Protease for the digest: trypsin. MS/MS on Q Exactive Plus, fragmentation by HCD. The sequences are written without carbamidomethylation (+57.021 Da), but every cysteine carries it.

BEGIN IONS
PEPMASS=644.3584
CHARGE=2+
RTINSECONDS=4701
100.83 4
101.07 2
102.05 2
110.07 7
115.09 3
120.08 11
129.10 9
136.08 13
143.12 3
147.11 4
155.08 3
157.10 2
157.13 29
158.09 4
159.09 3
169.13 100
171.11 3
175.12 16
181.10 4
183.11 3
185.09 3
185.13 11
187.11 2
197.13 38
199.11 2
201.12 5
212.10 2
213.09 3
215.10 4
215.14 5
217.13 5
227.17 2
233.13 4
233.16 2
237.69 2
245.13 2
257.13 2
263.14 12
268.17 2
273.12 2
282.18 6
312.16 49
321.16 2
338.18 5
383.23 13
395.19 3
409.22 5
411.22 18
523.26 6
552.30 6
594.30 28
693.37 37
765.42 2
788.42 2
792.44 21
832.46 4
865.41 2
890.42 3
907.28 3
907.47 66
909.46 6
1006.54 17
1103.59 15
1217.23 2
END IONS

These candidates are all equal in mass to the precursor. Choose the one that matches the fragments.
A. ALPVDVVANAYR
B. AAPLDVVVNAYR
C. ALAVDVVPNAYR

Answer: A

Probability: 99%
Peak labels:
mz,ion
136.08,immonium Y
143.12,VA-28 internal
157.13,a2
158.09,y1-17
169.13,PV-28 internal
171.11,VA internal
175.12,y1
185.13,b2
187.11,VD-28 internal
197.13,PV internal
215.10,VD internal
257.13,ANA internal
282.18,b3
312.16,PVD internal
321.16,y2-17
338.18,y2
409.22,y3
411.22,PVDV internal
523.26,y4
552.30,y10^2
594.30,y5
693.37,y6
792.44,y7
907.47,y8
1006.54,y9
1103.59,y10